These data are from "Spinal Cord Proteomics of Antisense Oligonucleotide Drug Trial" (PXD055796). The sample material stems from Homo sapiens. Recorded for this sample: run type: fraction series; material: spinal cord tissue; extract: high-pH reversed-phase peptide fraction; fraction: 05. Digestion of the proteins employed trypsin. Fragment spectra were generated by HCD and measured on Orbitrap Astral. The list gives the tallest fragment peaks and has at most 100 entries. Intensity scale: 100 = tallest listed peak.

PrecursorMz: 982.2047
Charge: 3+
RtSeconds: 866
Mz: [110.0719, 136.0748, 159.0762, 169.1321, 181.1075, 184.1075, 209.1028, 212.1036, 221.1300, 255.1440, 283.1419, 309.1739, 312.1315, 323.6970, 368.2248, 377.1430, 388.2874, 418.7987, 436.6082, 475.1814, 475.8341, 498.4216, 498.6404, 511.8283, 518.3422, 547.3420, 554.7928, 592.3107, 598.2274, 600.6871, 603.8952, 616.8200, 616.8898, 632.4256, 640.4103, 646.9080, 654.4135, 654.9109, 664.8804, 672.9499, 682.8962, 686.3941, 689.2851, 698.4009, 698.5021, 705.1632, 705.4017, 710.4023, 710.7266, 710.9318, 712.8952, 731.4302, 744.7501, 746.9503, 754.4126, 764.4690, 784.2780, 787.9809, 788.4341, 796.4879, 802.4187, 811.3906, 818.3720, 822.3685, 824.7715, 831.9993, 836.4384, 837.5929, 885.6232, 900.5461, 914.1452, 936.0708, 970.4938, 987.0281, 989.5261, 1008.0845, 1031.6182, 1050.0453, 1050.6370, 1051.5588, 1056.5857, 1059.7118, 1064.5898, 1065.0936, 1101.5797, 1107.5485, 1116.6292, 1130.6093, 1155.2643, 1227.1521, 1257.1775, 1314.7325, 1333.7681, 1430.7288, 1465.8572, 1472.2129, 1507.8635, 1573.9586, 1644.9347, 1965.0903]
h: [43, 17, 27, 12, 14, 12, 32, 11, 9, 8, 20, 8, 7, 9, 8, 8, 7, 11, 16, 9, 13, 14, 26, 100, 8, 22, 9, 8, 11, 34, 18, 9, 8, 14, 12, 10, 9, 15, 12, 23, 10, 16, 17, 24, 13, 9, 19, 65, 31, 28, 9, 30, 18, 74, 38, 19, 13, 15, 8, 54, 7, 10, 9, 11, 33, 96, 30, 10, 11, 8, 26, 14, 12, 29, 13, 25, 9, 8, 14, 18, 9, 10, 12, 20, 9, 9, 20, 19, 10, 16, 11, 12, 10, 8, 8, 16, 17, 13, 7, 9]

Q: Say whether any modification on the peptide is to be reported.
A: Affirmative: a TMTpro tag on the N-terminus and a TMTpro tag on K1.

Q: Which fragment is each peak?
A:
418.7987: b2++
511.8283: b4++
547.3420: b5++
603.8952: b6++
654.4135: b7++
746.9503: b9++
796.4879: b10++
831.9993: b11++
900.5461: b12++
1065.0936: b15++
1130.6093: b16++
1573.9586: b10-H2O
787.9809: b10-NH3++
1056.5857: b15-NH3++
1227.1521: b18-H2O++
283.1419: int(PNA)
110.0719: H immonium

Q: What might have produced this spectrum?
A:
#1 (+304.21)-K(+304.21)VADALTNAVAHVDDMPNALSAL (prob. 0.99)